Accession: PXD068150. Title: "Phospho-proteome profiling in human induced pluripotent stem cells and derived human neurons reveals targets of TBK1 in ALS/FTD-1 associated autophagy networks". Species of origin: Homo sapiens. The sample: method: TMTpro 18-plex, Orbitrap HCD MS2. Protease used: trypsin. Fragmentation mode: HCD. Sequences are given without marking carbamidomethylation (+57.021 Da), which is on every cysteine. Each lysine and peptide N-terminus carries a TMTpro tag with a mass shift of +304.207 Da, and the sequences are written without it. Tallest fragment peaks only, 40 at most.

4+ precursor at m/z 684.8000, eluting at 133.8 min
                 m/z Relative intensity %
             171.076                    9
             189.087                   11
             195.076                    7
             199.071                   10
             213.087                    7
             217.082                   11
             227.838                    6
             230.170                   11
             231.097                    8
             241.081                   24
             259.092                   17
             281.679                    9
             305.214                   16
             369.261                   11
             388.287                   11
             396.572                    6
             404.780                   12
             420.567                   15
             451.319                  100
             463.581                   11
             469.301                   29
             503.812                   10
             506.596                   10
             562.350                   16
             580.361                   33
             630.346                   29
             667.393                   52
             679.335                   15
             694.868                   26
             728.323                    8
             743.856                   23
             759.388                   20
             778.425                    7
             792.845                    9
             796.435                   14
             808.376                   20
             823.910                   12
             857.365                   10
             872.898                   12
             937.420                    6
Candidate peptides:
- KAES[+79.9663]S[+79.9663]S[+79.9663]DEEEESEK	0.99
Molecular formula: C85[13C]21H176N19[15N]6O51P3
Precursor error: +0.8 ppm
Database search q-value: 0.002
Measured neutral mass: 2735.171 Da
Order not shown by the fragments: S4-E10
Fragment ions:
451.319	y1+
580.361	y2+
667.393	y3+
796.435	y4+
369.261	b1++
404.780	b2++
469.301	b3++
562.350	y2-H2O+
281.679	y2-H2O++
778.425	y4-H2O+
503.812	b4-H3PO4++
728.323	b7-H3PO4++
792.845	b8-H3PO4++
857.365	b9-H3PO4++
189.087	internal ES-CO
199.071	internal ES-H2O
217.082	internal ES
231.097	internal EE-CO
241.081	internal EE-H2O
259.092	internal EE
305.214	tag ion